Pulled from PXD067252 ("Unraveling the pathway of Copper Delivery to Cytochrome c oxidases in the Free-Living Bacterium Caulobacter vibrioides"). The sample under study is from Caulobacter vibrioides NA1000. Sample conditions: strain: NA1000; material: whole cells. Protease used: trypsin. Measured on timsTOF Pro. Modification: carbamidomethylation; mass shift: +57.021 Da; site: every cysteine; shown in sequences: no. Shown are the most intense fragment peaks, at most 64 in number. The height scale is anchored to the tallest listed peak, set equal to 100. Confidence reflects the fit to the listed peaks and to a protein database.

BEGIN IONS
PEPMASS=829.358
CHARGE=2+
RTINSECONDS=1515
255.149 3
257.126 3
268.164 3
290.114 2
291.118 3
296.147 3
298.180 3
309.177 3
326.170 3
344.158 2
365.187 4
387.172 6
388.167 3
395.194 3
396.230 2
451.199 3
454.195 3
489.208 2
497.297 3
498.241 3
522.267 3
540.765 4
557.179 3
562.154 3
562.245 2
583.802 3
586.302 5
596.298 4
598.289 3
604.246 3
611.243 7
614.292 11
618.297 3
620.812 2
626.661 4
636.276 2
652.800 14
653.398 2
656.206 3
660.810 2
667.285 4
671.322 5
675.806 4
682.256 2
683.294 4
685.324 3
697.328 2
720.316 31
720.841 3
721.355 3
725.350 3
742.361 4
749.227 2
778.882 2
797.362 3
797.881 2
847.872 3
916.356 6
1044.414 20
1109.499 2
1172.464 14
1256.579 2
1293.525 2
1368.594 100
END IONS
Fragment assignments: [(1368.59, "y14"), (720.32, "y15^2"), (1044.41, "y10"), (1172.46, "y12"), (614.29, "b7"), (611.24, "y5"), (387.17, "b4"), (916.36, "y8"), (586.30, "a7"), (671.32, "b8"), (596.30, "b7-H2O"), (742.36, "b9"), (675.81, "y14-H2O^2"), (365.19, "y3"), (268.16, "int. APV"), (257.13, "int. GAGA"), (636.28, "y13^2"), (290.11, "b3"), (1293.53, "b14")]
Possible peptides:
1) SMAPVGAGASM[+15.9949]ADMM[+15.9949]AK (90%)
2) SMAPVGAGASMADM[+15.9949]M[+15.9949]AK (5%)
Modified residues: oxidation on M11 and oxidation on M15
Formula: C65H112N18O24S4
Monoisotopic mass: 1656.6980 Da
Intensity explained: 63%
Bond coverage: 9 of 16
Observed mass: 1656.701 Da
Residues the ladder does not order: S1-M2, G6-A7, S10-A12, D13-M14, M15-K17